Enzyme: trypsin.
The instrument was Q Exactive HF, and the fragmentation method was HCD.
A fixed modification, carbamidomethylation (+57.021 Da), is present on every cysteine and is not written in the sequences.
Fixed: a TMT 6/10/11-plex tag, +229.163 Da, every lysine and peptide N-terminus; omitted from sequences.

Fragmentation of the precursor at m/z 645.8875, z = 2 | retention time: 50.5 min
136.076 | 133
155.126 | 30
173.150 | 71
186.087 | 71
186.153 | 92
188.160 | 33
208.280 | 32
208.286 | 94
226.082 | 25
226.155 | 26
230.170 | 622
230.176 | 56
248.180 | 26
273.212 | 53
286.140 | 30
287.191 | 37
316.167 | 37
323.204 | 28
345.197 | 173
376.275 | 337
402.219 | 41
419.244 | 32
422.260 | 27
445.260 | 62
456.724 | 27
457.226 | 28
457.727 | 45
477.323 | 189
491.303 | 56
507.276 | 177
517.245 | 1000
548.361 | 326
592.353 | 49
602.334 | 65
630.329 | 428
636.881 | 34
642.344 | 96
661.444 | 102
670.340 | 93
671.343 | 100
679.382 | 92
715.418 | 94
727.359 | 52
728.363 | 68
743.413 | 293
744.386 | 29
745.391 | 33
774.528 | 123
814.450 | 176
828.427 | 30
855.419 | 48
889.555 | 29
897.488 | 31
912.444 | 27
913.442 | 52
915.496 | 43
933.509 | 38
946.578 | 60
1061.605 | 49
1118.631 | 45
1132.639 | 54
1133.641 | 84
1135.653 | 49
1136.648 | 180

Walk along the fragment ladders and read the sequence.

The precursor sits at m/z 645.8875 with charge 2+, so the neutral mass is 1289.760 Da.

Stepping through the y ions from the C-terminus, beginning from water plus a proton (19.018):
y1 376.275: +357.257 = K(+229.16)
y2 477.323: +101.048 = T
y3 548.361: +71.038 = A
y4 661.444: +113.083 = L/I
y5 774.528: +113.084 = L/I
y6 889.555: +115.027 = D
y7 946.578: +57.023 = G
Last y -> MH+ (whole peptide): 344.19 = D with the terminal +229.16

b fragments, read from the N-terminus, starting with one proton (1.007):
b1 345.197: +344.190 = D with the terminal +229.16
b2 402.219: +57.022 = G
b3 517.245: +115.026 = D
b4 630.329: +113.084 = L/I
b5 743.413: +113.084 = L/I
b6 814.450: +71.037 = A
b7 915.496: +101.046 = T
How far from the last b ion to MH+ minus water? 357.26 = K(+229.16)

DGDLIATK is the matched peptide, and its calculated mass is 1289.760 Da. These steps cannot tell L from I.

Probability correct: 99%
Peak identities: y1 = 376.275, y2 = 477.323, y3 = 548.361, y4 = 661.444, y5 = 774.528, y6 = 889.555, y7 = 946.578, b1 = 345.197, b2 = 402.219, b3 = 517.245, b4 = 630.329, b5 = 743.413, b6 = 814.450, b7 = 915.496, b7-18 = 897.488, a4 = 602.334, a5 = 715.418, precursor-18^2 = 636.881, internal GDL = 286.140, intact tag = 230.170
Likely also present: GYGYGQGAGTLSTDK, charge 3, m/z 645.01; its peaks: y2 = 491.303, b3 = 507.276, y3 = 592.353, b4 = 670.340, y4 = 679.382, b5 = 727.359, b6 = 855.419, b7 = 912.444